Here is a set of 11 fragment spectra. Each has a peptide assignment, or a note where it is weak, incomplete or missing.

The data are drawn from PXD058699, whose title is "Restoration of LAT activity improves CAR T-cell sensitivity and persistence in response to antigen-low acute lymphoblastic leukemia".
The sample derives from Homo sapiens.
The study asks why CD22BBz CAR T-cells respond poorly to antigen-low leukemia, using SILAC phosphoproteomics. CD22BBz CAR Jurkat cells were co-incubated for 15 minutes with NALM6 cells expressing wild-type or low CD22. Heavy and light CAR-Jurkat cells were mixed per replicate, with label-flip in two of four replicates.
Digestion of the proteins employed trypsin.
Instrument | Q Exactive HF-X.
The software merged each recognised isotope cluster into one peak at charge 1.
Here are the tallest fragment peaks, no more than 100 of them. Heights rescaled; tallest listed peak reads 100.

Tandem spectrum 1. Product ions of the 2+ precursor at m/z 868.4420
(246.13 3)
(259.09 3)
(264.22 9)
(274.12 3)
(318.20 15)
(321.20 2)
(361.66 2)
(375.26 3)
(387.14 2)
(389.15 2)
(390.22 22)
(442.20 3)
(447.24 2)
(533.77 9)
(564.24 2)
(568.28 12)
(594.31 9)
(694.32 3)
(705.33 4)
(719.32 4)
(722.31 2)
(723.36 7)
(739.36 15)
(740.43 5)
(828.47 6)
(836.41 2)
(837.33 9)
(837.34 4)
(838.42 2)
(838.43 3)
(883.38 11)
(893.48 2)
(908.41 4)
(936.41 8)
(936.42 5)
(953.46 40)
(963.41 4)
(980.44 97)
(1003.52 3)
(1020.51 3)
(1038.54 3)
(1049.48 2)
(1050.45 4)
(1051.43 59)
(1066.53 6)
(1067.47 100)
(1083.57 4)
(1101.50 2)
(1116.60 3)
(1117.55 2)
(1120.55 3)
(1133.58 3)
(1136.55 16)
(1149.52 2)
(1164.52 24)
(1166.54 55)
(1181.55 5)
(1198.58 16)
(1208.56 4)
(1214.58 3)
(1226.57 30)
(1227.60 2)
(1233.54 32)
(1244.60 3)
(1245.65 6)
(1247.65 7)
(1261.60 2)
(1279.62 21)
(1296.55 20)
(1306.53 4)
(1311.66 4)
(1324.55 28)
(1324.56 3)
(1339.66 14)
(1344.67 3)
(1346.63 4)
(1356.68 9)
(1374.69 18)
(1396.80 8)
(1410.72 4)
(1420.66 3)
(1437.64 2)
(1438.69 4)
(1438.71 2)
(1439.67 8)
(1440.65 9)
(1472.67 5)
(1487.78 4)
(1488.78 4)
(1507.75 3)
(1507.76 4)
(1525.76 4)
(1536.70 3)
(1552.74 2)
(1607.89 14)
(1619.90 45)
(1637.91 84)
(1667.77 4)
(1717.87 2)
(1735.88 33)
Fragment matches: 264.22: y2, 893.48: y7, 447.24: y7^2, 1396.80: y11, 1101.50: b9, 1214.58: b10, 1472.67: b12, 375.26: y3-H2O, 740.43: y12-H3PO4^2, 1003.52: b9-H3PO4, 1116.60: b10-H3PO4, 1245.65: b11-H3PO4, 1374.69: b12-H3PO4, 1487.78: b13-H3PO4, 1735.88: prec, 1488.78: b13-H3PO4 13C
Call: AST[+79.9663]LLR[+6.0201]DEELEEIK[+4.0251]
ID confidence: 65%
Competing matches: AS[+79.9663]TLLR[+6.0201]DEELEEIK[+4.0251] [15%]
Same sequence; the site is what is uncertain.

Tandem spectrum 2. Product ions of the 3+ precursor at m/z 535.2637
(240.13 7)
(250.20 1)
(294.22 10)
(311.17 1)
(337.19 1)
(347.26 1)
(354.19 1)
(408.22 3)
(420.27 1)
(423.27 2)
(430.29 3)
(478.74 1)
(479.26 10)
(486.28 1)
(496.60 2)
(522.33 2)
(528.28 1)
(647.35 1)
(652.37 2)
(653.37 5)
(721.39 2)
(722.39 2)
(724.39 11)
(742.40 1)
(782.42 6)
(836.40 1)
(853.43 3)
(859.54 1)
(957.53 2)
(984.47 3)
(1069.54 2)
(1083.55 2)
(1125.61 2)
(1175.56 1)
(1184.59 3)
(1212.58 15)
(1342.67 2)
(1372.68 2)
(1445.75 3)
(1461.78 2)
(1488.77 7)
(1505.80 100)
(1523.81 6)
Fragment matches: 294.22: y2, 423.27: y3, 522.33: y4, 653.37: y5, 782.42: y6, 724.39: b6-H3PO4, 853.43: b7-H3PO4, 984.47: b8-H3PO4, 1083.55: b9-H3PO4, 1212.58: b10-H3PO4
Call: R[+6.0201]S[+79.9663]R[+6.0201]NTDEMVELR[+6.0201]
ID confidence: 60%
Competing matches: R[+6.0201]SR[+6.0201]NT[+79.9663]DEMVELR[+6.0201] [30%]
Same sequence; the site is what is uncertain.

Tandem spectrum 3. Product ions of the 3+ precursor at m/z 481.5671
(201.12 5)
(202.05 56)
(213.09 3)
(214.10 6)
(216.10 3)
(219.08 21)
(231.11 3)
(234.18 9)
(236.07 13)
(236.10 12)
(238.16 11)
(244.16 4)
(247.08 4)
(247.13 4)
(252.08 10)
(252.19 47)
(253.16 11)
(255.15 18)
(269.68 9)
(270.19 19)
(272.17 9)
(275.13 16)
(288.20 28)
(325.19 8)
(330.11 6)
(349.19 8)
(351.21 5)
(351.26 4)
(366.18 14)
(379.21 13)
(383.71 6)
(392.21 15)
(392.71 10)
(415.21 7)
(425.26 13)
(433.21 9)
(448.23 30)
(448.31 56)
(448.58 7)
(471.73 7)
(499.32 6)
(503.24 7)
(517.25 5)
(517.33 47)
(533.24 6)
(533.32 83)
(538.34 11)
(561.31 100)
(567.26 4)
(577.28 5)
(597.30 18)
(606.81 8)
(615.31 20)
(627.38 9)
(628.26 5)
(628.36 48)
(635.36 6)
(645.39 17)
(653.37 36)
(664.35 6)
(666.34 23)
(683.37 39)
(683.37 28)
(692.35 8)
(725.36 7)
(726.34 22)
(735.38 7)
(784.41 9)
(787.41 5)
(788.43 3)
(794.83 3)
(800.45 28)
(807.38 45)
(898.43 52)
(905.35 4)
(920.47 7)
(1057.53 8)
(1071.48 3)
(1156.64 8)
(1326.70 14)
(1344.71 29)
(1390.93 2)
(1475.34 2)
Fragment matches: 288.20: y2, 425.26: y3, 538.34: y4, 269.68: y4^2, 653.37: y5, 784.41: y6, 392.71: y6^2, 379.21: b3, 905.35: b7, 270.19: y2-H2O, 635.36: y5-H2O, 383.71: y6-H2O^2, 448.23: b4-H3PO4, 561.31: b5-H3PO4, 692.35: b6-H3PO4, 807.38: b7-H3PO4, 920.47: b8-H3PO4, 1057.53: b9-H3PO4, 351.21: a3, 366.18: DIH internal, 503.24: DIHH internal
Call: R[+6.0201]SES[+79.9663]LMDIHHK[+4.0251]
ID confidence: 98%

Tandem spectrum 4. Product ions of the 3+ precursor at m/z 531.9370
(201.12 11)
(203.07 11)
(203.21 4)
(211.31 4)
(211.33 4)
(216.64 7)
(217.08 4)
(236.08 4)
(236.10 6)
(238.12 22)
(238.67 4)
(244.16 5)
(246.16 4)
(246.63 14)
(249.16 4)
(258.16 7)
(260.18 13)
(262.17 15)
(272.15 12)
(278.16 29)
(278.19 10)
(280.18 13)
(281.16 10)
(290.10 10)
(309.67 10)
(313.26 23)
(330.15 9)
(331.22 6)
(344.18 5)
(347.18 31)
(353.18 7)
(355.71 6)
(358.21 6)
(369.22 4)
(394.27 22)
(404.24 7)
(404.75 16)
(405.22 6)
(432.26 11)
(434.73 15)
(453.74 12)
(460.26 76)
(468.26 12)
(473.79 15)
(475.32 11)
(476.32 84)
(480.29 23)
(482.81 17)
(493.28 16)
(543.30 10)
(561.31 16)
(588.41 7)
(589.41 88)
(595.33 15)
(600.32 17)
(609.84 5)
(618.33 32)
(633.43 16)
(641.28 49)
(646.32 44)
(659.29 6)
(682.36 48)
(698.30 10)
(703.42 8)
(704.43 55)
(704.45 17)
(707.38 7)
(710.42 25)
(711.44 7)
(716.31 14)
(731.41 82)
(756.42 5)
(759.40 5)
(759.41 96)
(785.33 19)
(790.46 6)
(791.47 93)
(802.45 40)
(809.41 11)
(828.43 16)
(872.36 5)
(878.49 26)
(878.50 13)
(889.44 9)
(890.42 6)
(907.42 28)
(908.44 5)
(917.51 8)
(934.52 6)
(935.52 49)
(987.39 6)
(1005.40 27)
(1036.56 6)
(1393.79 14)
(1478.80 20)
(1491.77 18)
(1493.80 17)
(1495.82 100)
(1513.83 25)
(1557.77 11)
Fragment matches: 313.26: y2, 476.32: y3, 238.67: y3^2, 589.41: y4, 704.43: y5, 791.47: y6, 878.50: y7, 935.52: y8, 468.26: y8^2, 1036.56: y9, 278.16: b2, 659.29: b5, 330.15: b5^2, 716.31: b6, 1005.40: b9, 641.28: b11^2, 917.51: y8-H2O, 609.84: y11-H3PO4^2, 347.18: b3-H3PO4, 460.26: b4-H3PO4, 561.31: b5-H3PO4, 281.16: b5-H3PO4^2, 618.33: b6-H3PO4, 698.30: b6-H2O, 309.67: b6-H3PO4^2, 785.33: b7-H2O, 353.18: b7-H3PO4^2, 872.36: b8-H2O, 907.42: b9-H3PO4, 987.39: b9-H2O, 203.07: SD internal, 290.10: SSD internal
Call: R[+6.0201]DS[+79.9663]LTGSSDLYK[+4.0251]R[+6.0201]
ID confidence: 99%

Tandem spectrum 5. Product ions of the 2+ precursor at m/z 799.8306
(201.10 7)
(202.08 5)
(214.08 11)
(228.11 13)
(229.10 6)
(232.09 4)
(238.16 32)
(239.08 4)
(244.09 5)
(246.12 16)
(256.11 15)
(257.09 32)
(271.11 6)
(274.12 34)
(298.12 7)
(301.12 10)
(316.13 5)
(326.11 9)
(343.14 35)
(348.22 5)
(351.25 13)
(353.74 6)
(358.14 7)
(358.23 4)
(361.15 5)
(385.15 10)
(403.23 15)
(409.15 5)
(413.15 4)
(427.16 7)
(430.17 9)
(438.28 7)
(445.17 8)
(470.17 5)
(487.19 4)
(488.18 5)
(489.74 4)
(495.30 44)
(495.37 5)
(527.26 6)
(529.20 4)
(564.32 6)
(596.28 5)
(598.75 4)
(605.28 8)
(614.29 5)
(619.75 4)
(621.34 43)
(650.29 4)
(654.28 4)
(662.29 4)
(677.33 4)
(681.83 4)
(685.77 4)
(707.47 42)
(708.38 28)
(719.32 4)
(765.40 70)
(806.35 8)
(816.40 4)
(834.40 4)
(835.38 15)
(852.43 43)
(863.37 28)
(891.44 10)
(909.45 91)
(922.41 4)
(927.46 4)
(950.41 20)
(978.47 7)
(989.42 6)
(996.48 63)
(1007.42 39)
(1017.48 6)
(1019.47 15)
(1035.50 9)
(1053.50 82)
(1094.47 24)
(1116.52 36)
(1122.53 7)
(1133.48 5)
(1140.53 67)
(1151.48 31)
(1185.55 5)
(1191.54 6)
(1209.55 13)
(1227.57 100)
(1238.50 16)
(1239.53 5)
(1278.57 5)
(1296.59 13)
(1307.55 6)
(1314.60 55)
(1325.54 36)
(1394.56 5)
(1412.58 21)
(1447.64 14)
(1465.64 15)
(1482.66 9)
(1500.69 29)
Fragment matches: 238.16: y2, 351.25: y3, 438.28: y4, 495.30: y5, 662.29: y6, 719.32: y7, 806.35: y8, 863.37: y9, 950.41: y10, 1007.42: y11, 1094.47: y12, 1151.48: y13, 1238.50: y14, 619.75: y14^2, 1325.54: y15, 1412.58: y16, 274.12: b2, 361.15: b3, 564.32: y6-H3PO4, 621.34: y7-H3PO4, 708.38: y8-H3PO4, 765.40: y9-H3PO4, 852.43: y10-H3PO4, 909.45: y11-H3PO4, 989.42: y11-H2O, 996.48: y12-H3PO4, 1053.50: y13-H3PO4, 1133.48: y13-H2O, 527.26: y13-H3PO4^2, 1140.53: y14-H3PO4, 1227.57: y15-H3PO4, 1307.55: y15-H2O, 614.29: y15-H3PO4^2, 654.28: y15-H2O^2, 1314.60: y16-H3PO4, 1394.56: y16-H2O, 256.11: b2-H2O, 343.14: b3-H2O, 430.17: b4-H2O, 487.19: b5-H2O, 246.12: a2, 202.08: GSG internal, 214.08: SSG-H2O internal, 232.09: SSG internal
Call: WSSSGSGSGSGS[+79.9663]GSLGR[+6.0201]
ID confidence: 95%

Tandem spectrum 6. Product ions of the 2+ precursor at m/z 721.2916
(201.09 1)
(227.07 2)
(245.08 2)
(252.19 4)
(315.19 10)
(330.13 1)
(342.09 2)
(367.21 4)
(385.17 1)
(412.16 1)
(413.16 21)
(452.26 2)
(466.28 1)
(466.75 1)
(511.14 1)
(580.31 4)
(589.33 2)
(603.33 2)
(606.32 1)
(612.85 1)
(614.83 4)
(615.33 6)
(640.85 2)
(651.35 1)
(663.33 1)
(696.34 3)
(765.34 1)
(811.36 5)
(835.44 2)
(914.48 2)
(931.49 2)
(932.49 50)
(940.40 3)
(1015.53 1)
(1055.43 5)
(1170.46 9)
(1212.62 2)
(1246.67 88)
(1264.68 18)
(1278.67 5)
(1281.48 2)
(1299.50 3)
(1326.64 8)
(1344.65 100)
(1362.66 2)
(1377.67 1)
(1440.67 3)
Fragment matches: 252.19: y2, 367.21: y3, 466.28: y4, 696.34: y6, 811.36: y7, 940.40: y8, 1055.43: y9, 1170.46: y10, 1299.50: y11, 1281.48: y11-H2O
Call: AAEDDEDDDVDTK[+4.0251]
ID confidence: 90%

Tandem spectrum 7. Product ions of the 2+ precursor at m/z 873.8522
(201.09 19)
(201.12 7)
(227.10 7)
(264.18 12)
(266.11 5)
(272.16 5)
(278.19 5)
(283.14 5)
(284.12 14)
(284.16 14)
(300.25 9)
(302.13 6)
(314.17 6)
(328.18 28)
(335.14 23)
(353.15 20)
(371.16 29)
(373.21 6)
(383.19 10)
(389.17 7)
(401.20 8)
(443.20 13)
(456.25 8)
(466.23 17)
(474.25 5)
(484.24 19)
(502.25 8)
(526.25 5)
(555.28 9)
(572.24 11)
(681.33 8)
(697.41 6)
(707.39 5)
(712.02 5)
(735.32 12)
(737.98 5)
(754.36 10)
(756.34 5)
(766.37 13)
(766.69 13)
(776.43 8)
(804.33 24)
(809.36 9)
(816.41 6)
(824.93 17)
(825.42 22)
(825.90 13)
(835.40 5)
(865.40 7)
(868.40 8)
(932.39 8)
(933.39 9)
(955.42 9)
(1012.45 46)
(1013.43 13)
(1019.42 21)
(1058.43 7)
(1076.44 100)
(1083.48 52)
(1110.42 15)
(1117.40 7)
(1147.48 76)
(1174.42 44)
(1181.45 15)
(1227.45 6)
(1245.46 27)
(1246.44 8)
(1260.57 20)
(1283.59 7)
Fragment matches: 328.18: y2, 443.20: y3, 572.24: y4, 735.32: y5, 1117.40: y8, 1174.42: y9, 1245.46: y10, 201.09: b2, 302.13: b3, 389.17: b4, 502.25: b5, 264.18: y2-CH4SO, 804.33: y6-H3PO4, 932.39: y7-H3PO4, 1019.42: y8-H3PO4, 1076.44: y9-H3PO4, 1110.42: y9-CH4SO, 1147.48: y10-H3PO4, 1227.45: y10-H2O, 1260.57: y11-H3PO4, 284.12: b3-H2O, 371.16: b4-H2O, 484.24: b5-H2O, 555.28: b6-H2O, 474.25: a5, 201.12: SL internal, 272.16: SLA internal, 373.21: ATSL internal, 933.39: y7-H3PO4 13C
Call: EATSLAGSQS[+79.9663]YEDM[+15.9949]R[+6.0201]
ID confidence: 98%

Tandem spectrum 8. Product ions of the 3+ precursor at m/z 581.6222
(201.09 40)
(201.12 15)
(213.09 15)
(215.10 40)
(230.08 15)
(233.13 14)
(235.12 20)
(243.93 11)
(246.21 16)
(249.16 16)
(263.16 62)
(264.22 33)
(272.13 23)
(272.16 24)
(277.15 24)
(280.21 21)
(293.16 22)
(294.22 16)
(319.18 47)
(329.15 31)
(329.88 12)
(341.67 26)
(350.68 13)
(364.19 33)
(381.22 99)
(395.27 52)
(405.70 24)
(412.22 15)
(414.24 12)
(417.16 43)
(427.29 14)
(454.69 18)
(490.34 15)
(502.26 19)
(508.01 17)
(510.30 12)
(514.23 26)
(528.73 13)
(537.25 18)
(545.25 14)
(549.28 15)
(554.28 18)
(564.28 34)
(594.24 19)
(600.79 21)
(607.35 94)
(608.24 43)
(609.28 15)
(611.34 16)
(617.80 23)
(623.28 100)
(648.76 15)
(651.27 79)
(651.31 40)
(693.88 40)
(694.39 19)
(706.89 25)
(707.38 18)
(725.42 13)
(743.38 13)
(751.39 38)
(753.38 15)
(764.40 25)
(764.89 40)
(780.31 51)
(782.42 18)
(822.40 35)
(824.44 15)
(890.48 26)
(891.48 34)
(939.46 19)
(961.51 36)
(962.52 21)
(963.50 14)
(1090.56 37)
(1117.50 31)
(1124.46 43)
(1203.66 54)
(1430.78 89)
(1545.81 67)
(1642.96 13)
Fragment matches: 294.22: y2, 395.27: y3, 510.30: y4, 607.35: y5, 694.39: y6, 600.79: y9^2, 651.31: y10^2, 764.89: y12^2, 822.40: y13^2, 215.10: b2, 329.15: b3
Call: VDNLTY[+79.9663]R[+6.0201]TSPDTLR[+6.0201]
ID confidence: 70%
Competing matches: VDNLTYR[+6.0201]TS[+79.9663]PDTLR[+6.0201] [20%]; VDNLTYR[+6.0201]T[+79.9663]SPDTLR[+6.0201] [5%]
Same sequence; the site is what is uncertain.

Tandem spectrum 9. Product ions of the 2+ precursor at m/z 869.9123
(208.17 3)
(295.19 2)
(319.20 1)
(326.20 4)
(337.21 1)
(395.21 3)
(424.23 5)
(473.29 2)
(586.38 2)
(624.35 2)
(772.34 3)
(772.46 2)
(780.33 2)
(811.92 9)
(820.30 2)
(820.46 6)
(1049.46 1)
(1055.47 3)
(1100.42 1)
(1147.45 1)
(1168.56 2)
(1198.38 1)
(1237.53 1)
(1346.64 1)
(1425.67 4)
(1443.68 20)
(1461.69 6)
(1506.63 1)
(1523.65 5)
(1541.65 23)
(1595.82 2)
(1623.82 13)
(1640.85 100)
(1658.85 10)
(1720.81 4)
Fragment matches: 1055.47: y9, 1168.56: y10, 780.33: y13-NH3^2, 473.29: b4-H3PO4, 586.38: b5-H3PO4, 1541.65: b13-NH3
Call: R[+6.0201]LQS[+79.9663]IGTENTEENR[+6.0201]
ID confidence: 60%

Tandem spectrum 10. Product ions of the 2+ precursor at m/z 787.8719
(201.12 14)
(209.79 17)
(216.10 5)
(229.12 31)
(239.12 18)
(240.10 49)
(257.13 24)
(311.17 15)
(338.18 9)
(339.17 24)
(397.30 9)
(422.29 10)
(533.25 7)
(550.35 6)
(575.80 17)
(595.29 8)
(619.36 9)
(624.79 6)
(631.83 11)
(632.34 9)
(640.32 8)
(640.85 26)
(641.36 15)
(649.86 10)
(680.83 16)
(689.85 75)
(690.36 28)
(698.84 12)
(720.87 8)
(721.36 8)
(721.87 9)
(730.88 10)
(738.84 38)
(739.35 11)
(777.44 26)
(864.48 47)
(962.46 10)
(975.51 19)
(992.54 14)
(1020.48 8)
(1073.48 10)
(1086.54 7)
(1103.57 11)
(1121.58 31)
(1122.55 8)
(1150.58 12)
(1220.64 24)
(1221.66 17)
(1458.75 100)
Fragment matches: 422.29: y4, 550.35: y5, 962.46: y9, 257.13: b2, 619.36: y6-H3PO4, 777.44: y8-H3PO4, 864.48: y9-H3PO4, 992.54: y10-H3PO4, 1073.48: y10-NH3, 1121.58: y11-H3PO4, 1220.64: y12-H3PO4, 239.12: b2-H2O, 240.10: b2-NH3, 338.18: b3-H2O, 339.17: b3-NH3, 595.29: b5-H2O
Call: QQVEQSSAS[+79.9663]QTGIK[+4.0251]
ID confidence: 75%
Competing matches: QQVEQSS[+79.9663]ASQTGIK[+4.0251] [25%]
Same sequence; the site is what is uncertain.

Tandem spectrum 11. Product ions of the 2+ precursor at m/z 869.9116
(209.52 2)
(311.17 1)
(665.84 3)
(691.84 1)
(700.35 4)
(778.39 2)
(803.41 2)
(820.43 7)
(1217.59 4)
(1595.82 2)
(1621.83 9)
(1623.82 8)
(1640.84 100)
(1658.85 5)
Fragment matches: 1217.59: y10, 665.84: y11^2, 700.35: y12-H3PO4^2, 311.17: b3-H3PO4
Call: LQS[+79.9663]IGTENTEENR[+6.0201]R[+6.0201]
ID confidence: 60%